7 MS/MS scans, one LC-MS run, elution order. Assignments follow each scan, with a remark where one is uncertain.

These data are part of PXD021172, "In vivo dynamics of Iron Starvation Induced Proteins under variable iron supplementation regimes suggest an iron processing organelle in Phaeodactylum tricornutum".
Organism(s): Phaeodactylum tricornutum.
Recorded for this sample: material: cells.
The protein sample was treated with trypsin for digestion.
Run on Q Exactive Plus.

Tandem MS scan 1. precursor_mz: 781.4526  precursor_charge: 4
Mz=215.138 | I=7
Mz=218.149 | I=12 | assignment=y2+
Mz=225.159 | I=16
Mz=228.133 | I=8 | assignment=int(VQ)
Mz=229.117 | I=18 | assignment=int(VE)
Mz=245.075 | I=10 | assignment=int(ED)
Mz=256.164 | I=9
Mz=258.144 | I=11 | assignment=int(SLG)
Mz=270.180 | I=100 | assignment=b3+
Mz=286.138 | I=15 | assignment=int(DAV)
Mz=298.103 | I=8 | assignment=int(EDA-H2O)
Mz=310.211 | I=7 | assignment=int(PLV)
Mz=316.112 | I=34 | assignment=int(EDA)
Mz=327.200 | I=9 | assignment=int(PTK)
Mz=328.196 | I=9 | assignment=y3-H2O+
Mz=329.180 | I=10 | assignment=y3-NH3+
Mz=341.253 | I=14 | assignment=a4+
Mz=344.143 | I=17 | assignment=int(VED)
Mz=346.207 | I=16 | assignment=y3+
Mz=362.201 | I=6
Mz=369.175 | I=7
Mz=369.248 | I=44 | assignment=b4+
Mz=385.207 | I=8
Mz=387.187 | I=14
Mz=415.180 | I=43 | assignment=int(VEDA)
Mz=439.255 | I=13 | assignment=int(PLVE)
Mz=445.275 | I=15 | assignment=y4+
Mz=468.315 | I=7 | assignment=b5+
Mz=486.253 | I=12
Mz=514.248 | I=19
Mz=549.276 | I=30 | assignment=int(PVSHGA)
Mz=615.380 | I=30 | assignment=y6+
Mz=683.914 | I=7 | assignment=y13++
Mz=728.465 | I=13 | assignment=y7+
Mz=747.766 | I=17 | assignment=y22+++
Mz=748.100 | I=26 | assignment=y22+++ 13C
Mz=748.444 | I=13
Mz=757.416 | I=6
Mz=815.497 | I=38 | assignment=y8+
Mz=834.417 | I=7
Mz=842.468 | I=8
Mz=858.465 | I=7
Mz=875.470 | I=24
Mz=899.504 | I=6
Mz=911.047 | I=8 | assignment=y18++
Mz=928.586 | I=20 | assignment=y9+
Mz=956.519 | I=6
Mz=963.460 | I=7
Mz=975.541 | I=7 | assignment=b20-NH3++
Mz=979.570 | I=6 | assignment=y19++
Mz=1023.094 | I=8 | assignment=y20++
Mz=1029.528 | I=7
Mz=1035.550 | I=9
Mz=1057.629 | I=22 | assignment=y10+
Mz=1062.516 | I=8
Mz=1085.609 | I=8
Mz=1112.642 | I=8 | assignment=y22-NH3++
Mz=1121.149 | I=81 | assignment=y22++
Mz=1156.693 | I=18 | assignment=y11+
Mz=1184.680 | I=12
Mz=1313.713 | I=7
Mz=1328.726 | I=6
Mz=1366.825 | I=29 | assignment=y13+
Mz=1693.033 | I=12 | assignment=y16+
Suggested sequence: GVIVVEDAVPVSHGAPTKPLVEISLGLVQAK (prob. 0.99)
PTMs: none
Molecular formula: C142H240N36O42
Explained intensity: 77%
Precursor neutral mass: 3121.781 Da

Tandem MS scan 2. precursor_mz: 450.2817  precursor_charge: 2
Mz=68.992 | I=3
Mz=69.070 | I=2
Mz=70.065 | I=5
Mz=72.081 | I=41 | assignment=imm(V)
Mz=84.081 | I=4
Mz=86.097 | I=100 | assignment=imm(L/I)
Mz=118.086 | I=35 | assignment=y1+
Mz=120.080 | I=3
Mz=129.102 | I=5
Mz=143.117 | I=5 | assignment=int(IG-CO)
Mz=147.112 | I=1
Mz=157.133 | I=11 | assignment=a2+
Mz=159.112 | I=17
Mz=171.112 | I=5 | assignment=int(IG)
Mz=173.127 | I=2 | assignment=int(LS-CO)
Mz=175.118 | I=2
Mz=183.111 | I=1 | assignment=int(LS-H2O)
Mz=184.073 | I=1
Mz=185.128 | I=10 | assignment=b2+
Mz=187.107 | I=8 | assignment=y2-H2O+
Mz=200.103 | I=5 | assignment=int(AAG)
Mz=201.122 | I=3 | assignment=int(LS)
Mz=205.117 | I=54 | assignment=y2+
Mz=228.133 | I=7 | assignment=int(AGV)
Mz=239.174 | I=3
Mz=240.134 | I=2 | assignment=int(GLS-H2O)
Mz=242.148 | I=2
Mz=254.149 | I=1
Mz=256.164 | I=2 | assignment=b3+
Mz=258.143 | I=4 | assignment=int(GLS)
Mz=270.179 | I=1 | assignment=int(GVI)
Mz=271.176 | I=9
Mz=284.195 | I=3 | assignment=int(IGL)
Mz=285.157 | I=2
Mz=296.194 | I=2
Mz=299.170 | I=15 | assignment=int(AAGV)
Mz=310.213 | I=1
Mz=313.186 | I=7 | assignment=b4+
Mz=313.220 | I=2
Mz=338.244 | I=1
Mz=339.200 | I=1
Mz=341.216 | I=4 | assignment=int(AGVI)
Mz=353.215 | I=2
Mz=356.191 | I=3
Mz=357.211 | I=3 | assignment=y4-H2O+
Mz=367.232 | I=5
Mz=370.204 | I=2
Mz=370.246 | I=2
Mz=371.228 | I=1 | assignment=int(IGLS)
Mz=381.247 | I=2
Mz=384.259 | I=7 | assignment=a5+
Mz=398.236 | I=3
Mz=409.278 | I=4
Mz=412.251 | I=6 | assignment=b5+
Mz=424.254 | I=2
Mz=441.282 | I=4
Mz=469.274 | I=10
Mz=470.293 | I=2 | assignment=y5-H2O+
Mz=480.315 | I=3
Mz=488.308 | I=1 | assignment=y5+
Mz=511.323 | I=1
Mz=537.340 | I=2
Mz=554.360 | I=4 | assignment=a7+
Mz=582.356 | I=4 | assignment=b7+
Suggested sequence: IAAGVIGLSV (prob. 0.99)
PTMs: none
Molecular formula: C41H74N10O12
Explained intensity: 76%
Precursor neutral mass: 898.549 Da

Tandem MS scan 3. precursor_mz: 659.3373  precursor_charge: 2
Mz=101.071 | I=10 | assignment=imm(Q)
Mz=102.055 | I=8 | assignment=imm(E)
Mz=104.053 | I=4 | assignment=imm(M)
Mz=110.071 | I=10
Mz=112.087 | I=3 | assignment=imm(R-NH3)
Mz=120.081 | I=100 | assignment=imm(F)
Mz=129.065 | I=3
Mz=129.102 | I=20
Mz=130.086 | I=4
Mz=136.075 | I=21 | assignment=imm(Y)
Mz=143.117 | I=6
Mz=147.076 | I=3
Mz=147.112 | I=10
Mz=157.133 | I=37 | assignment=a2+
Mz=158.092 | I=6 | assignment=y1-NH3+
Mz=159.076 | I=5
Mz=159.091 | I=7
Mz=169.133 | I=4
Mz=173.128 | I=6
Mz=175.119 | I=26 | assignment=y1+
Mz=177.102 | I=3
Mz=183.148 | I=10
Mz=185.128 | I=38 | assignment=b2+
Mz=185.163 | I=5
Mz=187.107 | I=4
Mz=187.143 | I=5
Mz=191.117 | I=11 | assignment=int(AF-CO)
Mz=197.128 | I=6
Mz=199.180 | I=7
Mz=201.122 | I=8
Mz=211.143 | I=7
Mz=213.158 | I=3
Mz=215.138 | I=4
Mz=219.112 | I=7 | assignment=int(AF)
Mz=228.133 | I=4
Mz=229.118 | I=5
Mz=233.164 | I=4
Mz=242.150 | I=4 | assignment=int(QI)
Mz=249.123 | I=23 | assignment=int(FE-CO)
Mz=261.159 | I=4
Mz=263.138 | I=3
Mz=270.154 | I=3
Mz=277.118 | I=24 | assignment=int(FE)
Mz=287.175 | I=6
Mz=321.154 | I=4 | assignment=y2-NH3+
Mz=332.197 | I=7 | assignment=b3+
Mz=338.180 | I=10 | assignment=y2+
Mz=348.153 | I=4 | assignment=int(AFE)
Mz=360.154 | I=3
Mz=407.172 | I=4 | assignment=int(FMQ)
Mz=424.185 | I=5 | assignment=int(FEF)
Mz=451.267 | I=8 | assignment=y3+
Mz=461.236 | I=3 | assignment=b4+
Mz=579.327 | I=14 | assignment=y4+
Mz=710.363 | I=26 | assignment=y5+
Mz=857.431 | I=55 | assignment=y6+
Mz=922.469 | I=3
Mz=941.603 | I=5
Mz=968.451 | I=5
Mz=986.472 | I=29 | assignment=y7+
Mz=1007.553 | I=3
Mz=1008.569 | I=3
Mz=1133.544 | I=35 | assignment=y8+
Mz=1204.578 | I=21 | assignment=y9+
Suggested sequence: IAFEFMQIYR (prob. 0.99)
PTMs: none
Molecular formula: C63H92N14O15S
Explained intensity: 74%
Precursor neutral mass: 1316.660 Da

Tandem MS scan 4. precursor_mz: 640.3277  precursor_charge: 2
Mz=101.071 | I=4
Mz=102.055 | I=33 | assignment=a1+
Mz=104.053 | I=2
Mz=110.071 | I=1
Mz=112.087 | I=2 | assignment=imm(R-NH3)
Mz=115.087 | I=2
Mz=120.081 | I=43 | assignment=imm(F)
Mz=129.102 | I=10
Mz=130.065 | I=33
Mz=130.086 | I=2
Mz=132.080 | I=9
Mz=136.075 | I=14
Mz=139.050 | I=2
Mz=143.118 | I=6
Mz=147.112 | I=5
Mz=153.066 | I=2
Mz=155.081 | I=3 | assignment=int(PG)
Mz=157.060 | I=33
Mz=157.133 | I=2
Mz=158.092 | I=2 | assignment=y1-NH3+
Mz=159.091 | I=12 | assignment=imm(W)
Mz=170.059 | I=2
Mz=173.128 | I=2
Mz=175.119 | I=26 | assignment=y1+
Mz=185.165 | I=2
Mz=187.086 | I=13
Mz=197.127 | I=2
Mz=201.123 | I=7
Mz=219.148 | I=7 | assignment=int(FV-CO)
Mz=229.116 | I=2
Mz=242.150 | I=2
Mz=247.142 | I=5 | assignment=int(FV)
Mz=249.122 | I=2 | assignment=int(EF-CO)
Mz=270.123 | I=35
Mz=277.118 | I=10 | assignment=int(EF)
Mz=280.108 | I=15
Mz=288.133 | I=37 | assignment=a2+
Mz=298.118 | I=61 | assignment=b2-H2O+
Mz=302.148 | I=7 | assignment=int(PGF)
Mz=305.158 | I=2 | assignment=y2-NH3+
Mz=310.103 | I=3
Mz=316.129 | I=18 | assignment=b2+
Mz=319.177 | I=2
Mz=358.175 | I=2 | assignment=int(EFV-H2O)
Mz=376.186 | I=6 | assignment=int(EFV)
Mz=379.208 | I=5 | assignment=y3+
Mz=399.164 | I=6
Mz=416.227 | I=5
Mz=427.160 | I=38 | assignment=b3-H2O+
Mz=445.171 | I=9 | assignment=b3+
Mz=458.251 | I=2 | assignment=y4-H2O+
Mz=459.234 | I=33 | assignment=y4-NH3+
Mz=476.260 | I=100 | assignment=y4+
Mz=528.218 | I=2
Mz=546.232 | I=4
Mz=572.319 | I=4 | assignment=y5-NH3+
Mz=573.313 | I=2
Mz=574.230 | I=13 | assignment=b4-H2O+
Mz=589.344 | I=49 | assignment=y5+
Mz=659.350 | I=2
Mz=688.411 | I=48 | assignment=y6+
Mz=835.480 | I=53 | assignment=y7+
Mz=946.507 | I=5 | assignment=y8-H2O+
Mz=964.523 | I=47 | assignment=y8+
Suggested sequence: EWEFVIPGFR (prob. 0.99)
PTMs: none
Molecular formula: C63H86N14O15
Explained intensity: 75%
Precursor neutral mass: 1278.641 Da

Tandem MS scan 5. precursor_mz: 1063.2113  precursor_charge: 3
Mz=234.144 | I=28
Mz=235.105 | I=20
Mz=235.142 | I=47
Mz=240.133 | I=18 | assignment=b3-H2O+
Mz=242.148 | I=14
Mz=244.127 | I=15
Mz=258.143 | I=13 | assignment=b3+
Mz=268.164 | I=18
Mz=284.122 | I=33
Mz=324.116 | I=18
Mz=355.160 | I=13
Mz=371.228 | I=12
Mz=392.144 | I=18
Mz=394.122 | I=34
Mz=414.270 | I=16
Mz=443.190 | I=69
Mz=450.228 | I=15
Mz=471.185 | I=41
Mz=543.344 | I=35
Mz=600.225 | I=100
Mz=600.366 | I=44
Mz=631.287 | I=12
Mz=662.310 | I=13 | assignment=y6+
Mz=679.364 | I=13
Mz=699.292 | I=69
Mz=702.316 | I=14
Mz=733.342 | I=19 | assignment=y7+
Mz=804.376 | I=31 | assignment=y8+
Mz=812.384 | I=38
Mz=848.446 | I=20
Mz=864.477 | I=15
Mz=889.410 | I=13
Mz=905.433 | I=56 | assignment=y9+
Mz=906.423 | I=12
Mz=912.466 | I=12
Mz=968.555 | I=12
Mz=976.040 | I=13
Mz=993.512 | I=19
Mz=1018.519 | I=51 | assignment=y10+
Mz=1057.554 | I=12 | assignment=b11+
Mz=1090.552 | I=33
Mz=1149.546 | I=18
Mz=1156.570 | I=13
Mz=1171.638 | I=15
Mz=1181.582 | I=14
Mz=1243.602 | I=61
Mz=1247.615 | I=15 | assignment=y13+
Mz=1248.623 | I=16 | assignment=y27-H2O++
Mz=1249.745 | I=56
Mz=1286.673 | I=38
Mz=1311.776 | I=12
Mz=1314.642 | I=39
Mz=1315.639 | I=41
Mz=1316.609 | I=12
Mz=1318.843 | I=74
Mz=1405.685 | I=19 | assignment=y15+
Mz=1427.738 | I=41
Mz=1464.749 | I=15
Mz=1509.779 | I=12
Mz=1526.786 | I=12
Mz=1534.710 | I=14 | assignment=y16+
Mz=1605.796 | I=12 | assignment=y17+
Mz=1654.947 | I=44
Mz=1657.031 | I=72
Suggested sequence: VSATDSLGVVQAAAIAQAEGTSAAITAAEEAASR (prob. 0.90)
PTMs: none
Molecular formula: C132H223N39O52
Explained intensity: 16%
Precursor neutral mass: 3186.612 Da

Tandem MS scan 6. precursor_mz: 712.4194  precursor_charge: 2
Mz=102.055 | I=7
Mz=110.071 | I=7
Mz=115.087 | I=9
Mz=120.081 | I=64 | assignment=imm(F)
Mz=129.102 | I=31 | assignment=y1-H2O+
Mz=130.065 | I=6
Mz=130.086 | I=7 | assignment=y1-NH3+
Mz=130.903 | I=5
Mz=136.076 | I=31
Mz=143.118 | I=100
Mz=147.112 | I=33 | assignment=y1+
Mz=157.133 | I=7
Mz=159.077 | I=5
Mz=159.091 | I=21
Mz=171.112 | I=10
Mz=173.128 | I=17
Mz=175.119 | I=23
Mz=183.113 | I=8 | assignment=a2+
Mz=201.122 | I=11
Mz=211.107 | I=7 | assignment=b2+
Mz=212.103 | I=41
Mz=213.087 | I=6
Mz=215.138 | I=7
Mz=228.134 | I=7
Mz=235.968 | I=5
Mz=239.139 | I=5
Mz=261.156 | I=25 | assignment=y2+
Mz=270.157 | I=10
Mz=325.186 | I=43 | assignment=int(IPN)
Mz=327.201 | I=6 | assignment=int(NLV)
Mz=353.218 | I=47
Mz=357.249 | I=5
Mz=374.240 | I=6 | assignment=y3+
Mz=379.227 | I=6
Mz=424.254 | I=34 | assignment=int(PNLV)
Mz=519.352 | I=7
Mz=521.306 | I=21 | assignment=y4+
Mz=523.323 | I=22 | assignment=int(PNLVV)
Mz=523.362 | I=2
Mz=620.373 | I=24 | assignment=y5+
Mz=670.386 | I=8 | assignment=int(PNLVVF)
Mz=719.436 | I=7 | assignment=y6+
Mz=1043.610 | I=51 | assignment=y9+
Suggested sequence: [-17.0265]-QVGIPNLVVFLNK (prob. 0.99)
PTMs: cyclisation to pyroglutamate on the N-terminus
Molecular formula: C68H110N16O17
Explained intensity: 50%
Precursor neutral mass: 1422.824 Da

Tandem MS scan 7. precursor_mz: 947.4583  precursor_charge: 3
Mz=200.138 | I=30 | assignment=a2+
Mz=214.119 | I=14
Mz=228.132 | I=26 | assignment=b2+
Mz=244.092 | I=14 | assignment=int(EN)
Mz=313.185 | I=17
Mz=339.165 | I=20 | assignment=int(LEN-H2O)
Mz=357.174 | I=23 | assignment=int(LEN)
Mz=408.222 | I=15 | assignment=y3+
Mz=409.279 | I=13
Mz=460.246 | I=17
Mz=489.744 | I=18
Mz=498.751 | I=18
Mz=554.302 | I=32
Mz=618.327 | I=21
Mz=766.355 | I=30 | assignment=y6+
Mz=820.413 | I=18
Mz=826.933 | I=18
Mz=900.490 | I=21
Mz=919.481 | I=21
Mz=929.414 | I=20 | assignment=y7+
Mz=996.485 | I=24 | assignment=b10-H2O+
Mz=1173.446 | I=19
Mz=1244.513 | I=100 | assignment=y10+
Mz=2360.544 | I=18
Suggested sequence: QVLDETVASAILENIAEDYGWDNFK (prob. 0.60); alternatively none of these (prob. 0.40)
Precursor neutral mass: 2839.353 Da